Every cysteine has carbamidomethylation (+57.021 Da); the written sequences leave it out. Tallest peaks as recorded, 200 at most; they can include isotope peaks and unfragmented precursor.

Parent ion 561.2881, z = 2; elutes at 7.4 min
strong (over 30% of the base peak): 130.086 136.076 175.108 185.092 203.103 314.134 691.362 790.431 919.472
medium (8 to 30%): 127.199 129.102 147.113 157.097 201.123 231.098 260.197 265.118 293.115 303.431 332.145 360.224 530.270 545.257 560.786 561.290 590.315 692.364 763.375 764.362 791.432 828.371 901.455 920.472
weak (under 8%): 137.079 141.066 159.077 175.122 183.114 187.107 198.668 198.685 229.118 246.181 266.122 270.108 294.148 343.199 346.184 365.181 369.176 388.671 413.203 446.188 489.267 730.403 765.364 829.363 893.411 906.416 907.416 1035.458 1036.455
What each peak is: 691.362 y6, 919.472 y8, 790.431 y7, 175.108 a2, 185.092 b2-H2O, 130.086 y1-NH3, 203.103 b2, 314.134 b3-H2O, 590.315 y5, 129.102 y1-H2O, 332.145 b3, 147.113 y1, 920.472 y8 isotope, 360.224 y3, 561.290 precursor++, 901.455 y8-H2O, 201.123 VT internal, 231.098 TE internal, 692.364 y6 isotope, 791.432 y7 isotope, 489.267 y4, 413.203 b4-H2O, 446.188 TTEN internal, 346.184 y6++, 229.118 EV internal, 183.114 VT-H2O internal, 246.181 y2, 343.199 y3-NH3
Candidate: TTEVTTENVK
Estimated confidence: almost certain, 99%
Alternative assignments: none
Monoisotopic mass: 1120.5612 Da | Precursor mass error: +0.4 ppm | Intensity explained: 70% | Bonds covered: 8 of 9 | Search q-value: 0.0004 | Precursor neutral mass: 1120.562 Da | Specificity: one end was not made by the enzyme | Order taken from the database: none

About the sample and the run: Proteolytic enzyme: trypsin. Dissociation method: HCD.